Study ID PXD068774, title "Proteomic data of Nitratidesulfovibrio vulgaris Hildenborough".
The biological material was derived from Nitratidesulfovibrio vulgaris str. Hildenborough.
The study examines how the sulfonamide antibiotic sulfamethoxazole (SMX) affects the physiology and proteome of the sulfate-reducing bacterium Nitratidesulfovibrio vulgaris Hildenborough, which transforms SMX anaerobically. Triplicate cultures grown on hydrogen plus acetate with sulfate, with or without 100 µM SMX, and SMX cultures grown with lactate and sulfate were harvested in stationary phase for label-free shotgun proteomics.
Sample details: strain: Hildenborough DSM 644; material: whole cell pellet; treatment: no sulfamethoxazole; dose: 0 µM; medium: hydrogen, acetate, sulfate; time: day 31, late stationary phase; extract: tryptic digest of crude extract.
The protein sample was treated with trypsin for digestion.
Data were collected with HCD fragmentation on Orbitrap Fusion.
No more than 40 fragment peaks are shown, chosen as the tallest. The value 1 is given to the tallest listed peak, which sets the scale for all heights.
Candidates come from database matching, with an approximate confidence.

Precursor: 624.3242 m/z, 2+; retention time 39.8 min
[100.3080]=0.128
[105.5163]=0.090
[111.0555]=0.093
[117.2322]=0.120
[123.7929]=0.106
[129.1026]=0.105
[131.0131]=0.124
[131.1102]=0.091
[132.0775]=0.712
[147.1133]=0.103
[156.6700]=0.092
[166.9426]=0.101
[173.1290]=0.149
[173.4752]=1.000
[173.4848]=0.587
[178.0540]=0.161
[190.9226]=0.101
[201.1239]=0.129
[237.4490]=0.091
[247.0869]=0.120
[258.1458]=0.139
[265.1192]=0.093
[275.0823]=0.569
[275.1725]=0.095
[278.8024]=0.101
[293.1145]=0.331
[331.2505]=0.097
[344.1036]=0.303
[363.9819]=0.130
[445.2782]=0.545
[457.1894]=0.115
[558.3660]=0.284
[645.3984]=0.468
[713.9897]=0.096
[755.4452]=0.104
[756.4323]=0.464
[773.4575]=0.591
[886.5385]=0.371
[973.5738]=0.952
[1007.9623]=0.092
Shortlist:
#1 NC[Carbamidomethyl]SIQSIGLQK - very high
Formula: C51H90N16O18S
Theoretical neutral mass: 1246.6340 Da
Precursor mass error: -0.1 ppm
Intensity explained: 55%
Cleavages seen: 8 of 10
Protein's organism: Nitratidesulfovibrio vulgaris
Precursor neutral mass: 1246.634 Da
Residues the ladder does not order: N1-C2, G8-L9
Peak assignments: y1 147.1133; y2 275.1725; y4 445.2782; y5 558.3660; y6 645.3984; y7 773.4575; y8 886.5385; y9 973.5738; b2 275.0823; y1-H2O 129.1026; y2-NH3 258.1458; y7-H2O 755.4452; y7-NH3 756.4323; b3-H2O 344.1036; b4-H2O 457.1894; a2 247.0869; int(SI-CO) 173.1290; int(SI) 201.1239